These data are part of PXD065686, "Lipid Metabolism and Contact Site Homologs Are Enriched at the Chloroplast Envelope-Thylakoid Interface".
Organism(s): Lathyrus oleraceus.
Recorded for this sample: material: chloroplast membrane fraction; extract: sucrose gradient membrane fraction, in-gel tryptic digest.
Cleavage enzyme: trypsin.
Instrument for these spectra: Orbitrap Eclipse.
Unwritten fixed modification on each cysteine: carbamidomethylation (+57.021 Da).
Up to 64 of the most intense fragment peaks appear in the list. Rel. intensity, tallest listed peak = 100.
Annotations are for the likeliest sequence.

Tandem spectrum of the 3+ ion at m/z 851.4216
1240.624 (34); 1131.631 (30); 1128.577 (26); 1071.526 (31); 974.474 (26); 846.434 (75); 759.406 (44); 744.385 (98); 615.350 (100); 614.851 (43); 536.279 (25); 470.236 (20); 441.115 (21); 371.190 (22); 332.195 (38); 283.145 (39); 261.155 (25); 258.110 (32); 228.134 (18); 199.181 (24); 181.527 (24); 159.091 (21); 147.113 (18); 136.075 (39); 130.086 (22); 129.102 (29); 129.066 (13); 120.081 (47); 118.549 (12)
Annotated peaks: 615.350 (y6) | 846.434 (y9) | 759.406 (y8) | 136.075 (imm(Y)) | 332.195 (y3) | 258.110 (b3) | 1071.526 (y11) | 129.102 (y1-18) | 1128.577 (y12) | 974.474 (y10) | 261.155 (y2) | 536.279 (y11(2+)) | 130.086 (y1-17) | 371.190 (b4) | 159.091 (imm(W)) | 228.134 (int. LN) | 147.113 (y1) | 129.066 (b2)
What it could be:
* GAELLNYLYWSNGPQSGSPSVANK (high, 99%)
Modified residues: none; Error: +3.4 ppm; Intensity explained: 61%; Bonds covered: 12 of 23; Source protein: Uncharacterized protein (KIW84_057316, A0A9D5ANP0); Protein positions: 430-453; Organism: Pisum sativum; Residues the ladder does not order: G1-A2, L5-N12, G17-S18, P19-V21